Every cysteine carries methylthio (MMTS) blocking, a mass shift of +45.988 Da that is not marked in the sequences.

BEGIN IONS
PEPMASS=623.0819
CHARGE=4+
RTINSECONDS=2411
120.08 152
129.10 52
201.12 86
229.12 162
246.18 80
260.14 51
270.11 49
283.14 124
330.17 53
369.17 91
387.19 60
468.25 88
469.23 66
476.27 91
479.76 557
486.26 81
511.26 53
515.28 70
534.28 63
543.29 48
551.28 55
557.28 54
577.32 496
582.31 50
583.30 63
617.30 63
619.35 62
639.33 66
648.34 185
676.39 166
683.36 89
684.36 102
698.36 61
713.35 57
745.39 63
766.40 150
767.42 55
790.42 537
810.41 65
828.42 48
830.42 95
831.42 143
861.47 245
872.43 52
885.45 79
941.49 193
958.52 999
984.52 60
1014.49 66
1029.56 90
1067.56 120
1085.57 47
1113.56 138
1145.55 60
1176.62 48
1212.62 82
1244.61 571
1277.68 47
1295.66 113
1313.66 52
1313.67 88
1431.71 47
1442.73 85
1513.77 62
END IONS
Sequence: VETGVMKPGDVVTFAPANVTTEVK 99%
Mods: none
Calculated monoisotopic mass: 2488.2883 Da
Error: +4.1 ppm
Bonds covered: 18 of 23
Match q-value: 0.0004
Residues whose order the peaks leave open: V1-E2, P8-D10, T21-E22, V23-K24
Explained peaks:
m/z 120.08: imm(F)
m/z 129.10: y1-H2O
m/z 201.12: a2
m/z 229.12: b2
m/z 246.18: y2
m/z 260.14: internal MK
m/z 270.11: internal PGD
m/z 283.14: internal PAN
m/z 330.17: b3
m/z 369.17: b4-H2O
m/z 387.19: b4
m/z 468.25: b5-H2O
m/z 476.27: y4
m/z 479.76: y9(2+)
m/z 486.26: b5
m/z 515.28: y10(2+)
m/z 557.28: b11(2+)
m/z 577.32: y5
m/z 617.30: b6
m/z 639.33: y12(2+)
m/z 648.34: b13-H2O(2+)
m/z 676.39: y6
m/z 745.39: b7
m/z 766.40: b15(2+)
m/z 790.42: y7
m/z 861.47: y8
m/z 941.49: y9-NH3
m/z 958.52: y9
m/z 1014.49: b10
m/z 1029.56: y10
m/z 1085.57: a11
m/z 1113.56: b11
m/z 1176.62: y11
m/z 1212.62: b12
m/z 1277.68: y12
m/z 1295.66: b13-H2O
m/z 1313.67: b13
m/z 1442.73: b14-H2O
m/z 1513.77: b15-H2O
Probable co-eluting peptide: VGEQFTLM[+15.9949]FR (2+), giving y3 469.23, y4 582.31, y5 683.36, y6 830.42

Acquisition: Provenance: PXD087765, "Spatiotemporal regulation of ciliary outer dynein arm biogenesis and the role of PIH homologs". In terms of species, the sample is from Trypanosoma brucei. The digesting enzyme was trypsin. Mass spectrometer used: TripleTOF 5600.